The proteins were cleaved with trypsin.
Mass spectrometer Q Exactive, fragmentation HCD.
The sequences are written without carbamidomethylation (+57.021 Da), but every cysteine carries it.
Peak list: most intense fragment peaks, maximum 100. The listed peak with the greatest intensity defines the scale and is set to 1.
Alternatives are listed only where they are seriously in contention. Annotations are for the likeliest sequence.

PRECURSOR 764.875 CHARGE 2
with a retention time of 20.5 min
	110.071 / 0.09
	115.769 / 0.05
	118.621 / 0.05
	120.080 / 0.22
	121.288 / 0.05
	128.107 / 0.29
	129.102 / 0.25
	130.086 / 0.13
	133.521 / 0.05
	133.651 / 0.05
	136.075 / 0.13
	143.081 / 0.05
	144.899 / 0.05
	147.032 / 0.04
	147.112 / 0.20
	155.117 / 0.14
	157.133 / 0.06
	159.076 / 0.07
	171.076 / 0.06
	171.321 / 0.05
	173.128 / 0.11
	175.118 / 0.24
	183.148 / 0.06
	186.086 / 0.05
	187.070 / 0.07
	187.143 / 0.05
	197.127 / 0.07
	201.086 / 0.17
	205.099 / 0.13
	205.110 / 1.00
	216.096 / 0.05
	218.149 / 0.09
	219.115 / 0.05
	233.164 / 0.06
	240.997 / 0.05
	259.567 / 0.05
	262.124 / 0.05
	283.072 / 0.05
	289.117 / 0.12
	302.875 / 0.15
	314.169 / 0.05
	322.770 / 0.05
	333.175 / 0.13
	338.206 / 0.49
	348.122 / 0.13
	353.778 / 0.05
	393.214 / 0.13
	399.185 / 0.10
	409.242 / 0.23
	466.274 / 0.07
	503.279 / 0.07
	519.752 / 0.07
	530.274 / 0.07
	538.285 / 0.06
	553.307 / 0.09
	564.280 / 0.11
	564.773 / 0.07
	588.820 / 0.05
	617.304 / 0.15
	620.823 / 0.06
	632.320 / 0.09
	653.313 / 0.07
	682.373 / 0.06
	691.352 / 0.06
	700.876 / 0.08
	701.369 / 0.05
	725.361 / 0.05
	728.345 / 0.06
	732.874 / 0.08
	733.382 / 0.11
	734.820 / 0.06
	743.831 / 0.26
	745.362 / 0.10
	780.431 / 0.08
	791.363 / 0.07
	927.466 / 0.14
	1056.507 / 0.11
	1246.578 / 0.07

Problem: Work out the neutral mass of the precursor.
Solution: Result 1527.735 Da; calc: (m/z − 1.00728) × 2.

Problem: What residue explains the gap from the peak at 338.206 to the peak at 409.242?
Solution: gap=71.036; residue=alanine (A); residue mass=71.037

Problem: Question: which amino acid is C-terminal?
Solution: Lysine, written K.

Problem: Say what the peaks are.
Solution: 338.206: b3+, 129.102: y1-H2O+, 409.242: b4+, 147.112: y1+, 617.304: y5+, 927.466: y8-CH4SO+, 130.086: y1-NH3+, 393.214: y3+, 348.122: internal AEM(ox), 1056.507: y9-CH4SO+, 745.362: y6+, 553.307: y5-CH4SO+, 110.071: H immonium, 780.431: y7-CH4SO+, 732.874: precursor-CH4SO++, 530.274: y4+, 197.127: a2+, 466.274: y4-CH4SO+, 538.285: b5+, 314.169: internal LAE

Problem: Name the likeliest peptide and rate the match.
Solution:
1. (pyro)-QLLAEM(ox)VQSHM(ox)VK [99%]